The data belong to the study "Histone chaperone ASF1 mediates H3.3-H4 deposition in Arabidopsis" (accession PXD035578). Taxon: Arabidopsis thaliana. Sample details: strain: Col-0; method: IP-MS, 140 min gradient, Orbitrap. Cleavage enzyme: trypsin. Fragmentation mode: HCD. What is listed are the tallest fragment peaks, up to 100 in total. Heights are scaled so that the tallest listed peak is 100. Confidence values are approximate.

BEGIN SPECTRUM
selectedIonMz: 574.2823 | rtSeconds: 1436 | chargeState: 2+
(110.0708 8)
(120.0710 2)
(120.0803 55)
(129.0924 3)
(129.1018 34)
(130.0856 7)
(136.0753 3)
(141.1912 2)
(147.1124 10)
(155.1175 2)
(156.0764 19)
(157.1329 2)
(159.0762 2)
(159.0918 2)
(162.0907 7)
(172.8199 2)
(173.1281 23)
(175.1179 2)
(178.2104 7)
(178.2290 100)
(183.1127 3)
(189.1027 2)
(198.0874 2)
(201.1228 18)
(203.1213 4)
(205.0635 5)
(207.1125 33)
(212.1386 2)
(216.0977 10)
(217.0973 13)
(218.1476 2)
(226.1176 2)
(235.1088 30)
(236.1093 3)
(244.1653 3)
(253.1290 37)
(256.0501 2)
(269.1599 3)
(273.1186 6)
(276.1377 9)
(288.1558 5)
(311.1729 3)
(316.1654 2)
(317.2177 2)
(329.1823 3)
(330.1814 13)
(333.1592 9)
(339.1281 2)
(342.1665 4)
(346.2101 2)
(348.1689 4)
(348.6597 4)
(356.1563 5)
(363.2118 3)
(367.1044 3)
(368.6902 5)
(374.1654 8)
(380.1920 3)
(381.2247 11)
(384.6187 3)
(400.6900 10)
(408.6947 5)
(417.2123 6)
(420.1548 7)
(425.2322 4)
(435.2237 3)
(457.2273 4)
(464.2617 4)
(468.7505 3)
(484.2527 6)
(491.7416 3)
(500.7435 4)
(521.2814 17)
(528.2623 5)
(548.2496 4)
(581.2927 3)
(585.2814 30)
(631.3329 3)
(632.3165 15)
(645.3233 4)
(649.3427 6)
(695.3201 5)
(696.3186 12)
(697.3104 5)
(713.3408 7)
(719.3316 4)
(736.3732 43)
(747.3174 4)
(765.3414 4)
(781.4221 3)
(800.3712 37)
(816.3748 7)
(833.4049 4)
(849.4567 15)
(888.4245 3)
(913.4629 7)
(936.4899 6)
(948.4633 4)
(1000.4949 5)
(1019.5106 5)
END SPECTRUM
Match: FSLSQGM[Oxidation]KPH [99%]
Modified residues: oxidation on M7
Error: +0.8 ppm
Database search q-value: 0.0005
Order taken from the database: none
Explained peaks:
  156.0764 y1
  253.1290 y2
  381.2247 y3
  528.2623 y4
  585.2814 y5
  713.3408 y6
  800.3712 y7
  400.6900 y7^2
  913.4629 y8
  457.2273 y8^2
  1000.4949 y9
  500.7435 y9^2
  235.1088 b2
  435.2237 b4
  363.2118 y3-H2O
  464.2617 y4-CH4SO
  521.2814 y5-CH4SO
  649.3427 y6-CH4SO
  696.3186 y6-NH3
  348.6597 y6-NH3^2
  736.3732 y7-CH4SO
  368.6902 y7-CH4SO^2
  849.4567 y8-CH4SO
  425.2322 y8-CH4SO^2
  936.4899 y9-CH4SO
  468.7505 y9-CH4SO^2
  491.7416 y9-H2O^2
  217.0973 b2-H2O
  330.1814 b3-H2O
  417.2123 b4-H2O
  207.1125 a2
  273.1186 SQG internal
  288.1558 SLS internal
  311.1729 LSQ-H2O internal
  329.1823 LSQ internal
  333.1592 GM[Oxidation]K internal
  420.1548 SQGM[Oxidation] internal
  110.0708 imm(H)
  120.0803 imm(F)